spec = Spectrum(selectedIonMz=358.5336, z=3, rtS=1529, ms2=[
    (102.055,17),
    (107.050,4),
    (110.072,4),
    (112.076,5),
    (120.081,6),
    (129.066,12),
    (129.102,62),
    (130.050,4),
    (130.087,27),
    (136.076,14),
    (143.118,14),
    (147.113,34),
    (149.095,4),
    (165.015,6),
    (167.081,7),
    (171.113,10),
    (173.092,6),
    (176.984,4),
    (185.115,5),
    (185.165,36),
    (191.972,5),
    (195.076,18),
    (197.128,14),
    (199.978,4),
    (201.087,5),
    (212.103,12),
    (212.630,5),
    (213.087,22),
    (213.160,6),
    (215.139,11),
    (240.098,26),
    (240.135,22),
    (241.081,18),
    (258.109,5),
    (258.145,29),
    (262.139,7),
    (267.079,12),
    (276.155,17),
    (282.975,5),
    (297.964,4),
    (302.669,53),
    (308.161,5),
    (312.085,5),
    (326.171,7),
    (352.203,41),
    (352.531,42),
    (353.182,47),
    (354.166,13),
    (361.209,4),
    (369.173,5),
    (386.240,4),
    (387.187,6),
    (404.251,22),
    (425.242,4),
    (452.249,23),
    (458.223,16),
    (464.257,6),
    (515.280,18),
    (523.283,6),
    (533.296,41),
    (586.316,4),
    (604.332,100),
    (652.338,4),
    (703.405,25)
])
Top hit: QEIVAEKEK, 99%
Modified residues: none | Molecular formula: C46H80N12O17 | Calculated monoisotopic mass: 1072.5764 Da | Organism: Homo sapiens
Matched peaks:
102.055,immonium E
129.102,y1-H2O
130.087,y1-NH3
143.118,int(VA-CO)
147.113,y1
171.113,int(VA)
173.092,int(AE-CO)
185.165,int(IV-CO)
201.087,int(AE)
213.160,int(IV)
240.098,b2-H2O
241.081,b2-NH3
258.109,b2
258.145,y2-H2O
276.155,y2
302.669,y5++
352.203,y6++
352.531,p-H2O+++
353.182,b3-H2O
354.166,b3-NH3
386.240,y3-H2O
387.187,int(EKE)
404.251,y3
452.249,b4-H2O
458.223,int(AEKE)
464.257,y8-H2O++
515.280,y4-H2O
523.283,b5-H2O
533.296,y4
586.316,y5-H2O
604.332,y5
703.405,y6

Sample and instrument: The sample analysed here came from Homo sapiens. Recorded for this sample: material: colorectal tissue, microdissected cells (FFPE); clinical group: normal mucosa. Proteins were subjected to digestion with trypsin. Frag. method: HCD.